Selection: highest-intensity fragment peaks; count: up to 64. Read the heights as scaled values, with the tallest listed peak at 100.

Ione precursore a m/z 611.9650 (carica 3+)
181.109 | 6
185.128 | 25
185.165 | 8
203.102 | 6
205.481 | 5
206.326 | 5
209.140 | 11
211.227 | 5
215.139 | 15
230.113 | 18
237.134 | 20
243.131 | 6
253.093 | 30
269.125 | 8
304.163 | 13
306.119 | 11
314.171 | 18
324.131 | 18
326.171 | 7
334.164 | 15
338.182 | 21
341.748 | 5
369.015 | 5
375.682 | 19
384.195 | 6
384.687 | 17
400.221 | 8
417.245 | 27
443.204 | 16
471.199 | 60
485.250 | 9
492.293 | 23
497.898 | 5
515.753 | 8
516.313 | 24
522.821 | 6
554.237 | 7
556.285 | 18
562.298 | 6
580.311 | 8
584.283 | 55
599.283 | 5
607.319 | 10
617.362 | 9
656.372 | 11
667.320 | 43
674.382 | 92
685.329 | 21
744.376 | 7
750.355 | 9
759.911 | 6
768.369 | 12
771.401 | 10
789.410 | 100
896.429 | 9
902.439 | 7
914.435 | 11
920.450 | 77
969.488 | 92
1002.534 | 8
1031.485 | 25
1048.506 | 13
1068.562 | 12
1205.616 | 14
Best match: HDAFLTTQMDGTVIER (prob. 99%)
Mods: none | Calculated mass: 1832.8727 Da | Precursor error: +0.3 ppm | Intensity explained: 67% | Protein's organism: Chlorobaculum tepidum | Residues the ladder does not order: H1-D2, E15-R16
Marked peaks: y7 = 789.410, y6 = 674.382, y8 = 920.450, b4 = 471.199, b5 = 584.283, b6-H2O = 667.320, b2 = 253.093, y3 = 417.245, y9-NH3 = 1031.485, y4 = 516.313, b6 = 685.329, b3 = 324.131, int TQ = 230.113, a5 = 556.285, b7-H2O^2 = 384.687, a4 = 443.204, int LT = 215.139, b6-H2O^2 = 334.164, y9 = 1048.506, y2 = 304.163, b7-H2O = 768.369, b3-H2O = 306.119, b8 = 914.435, y6-H2O = 656.372, y7-H2O = 771.401, b8-H2O = 896.429, y5 = 617.362, y3-NH3 = 400.221, y9-H2O^2 = 515.753, y8-H2O = 902.439, int IE = 243.131, int TT = 203.102

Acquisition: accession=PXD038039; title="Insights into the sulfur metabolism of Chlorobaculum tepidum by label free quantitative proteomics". The sample analysed here came from Chlorobaculum tepidum TLS. The sample: material: whole cell lysate; time: 20 hours post incubation. Digestion enzyme: trypsin. MS2 fragmentation method: HCD.